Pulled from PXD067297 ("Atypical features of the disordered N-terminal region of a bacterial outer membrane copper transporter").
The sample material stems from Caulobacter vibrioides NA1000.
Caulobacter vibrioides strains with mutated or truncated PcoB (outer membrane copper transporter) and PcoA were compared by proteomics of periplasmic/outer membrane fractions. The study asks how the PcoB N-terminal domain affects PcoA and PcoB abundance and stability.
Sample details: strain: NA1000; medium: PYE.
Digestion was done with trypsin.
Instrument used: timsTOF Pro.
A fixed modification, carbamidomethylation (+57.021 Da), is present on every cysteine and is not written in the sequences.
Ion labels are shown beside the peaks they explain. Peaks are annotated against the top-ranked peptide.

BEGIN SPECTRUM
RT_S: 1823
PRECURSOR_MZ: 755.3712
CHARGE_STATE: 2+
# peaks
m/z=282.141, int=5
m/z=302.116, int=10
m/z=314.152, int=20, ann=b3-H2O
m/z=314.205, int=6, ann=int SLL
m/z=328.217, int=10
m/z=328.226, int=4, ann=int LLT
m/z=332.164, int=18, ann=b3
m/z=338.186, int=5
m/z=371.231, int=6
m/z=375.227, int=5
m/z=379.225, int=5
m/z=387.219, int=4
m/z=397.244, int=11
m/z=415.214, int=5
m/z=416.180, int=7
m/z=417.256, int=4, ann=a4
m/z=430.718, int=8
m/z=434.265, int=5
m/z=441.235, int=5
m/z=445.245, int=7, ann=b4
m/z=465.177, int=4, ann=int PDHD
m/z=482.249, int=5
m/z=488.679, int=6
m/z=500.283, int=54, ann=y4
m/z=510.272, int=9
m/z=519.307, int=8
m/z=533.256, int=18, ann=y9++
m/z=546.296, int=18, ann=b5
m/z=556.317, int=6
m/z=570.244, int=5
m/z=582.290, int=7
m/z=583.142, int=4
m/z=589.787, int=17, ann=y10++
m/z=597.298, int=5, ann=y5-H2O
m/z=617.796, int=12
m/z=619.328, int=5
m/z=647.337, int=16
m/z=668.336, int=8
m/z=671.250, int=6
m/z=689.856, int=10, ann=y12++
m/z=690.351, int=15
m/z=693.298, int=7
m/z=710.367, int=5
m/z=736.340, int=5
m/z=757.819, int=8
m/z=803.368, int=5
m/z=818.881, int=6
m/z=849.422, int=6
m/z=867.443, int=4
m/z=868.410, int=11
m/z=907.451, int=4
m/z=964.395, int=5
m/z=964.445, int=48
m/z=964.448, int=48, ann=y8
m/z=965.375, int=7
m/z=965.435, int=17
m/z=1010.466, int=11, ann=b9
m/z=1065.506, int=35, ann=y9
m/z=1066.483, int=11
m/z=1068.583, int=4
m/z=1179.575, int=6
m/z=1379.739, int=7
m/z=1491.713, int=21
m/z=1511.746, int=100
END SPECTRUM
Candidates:
- MSLLTPDHDPVER - 0.90
Mods: none; Explained intensity: 37%; Cleavages seen: 5 of 12; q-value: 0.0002; Species: Caulobacter vibrioides; Precursor neutral mass: 1508.728 Da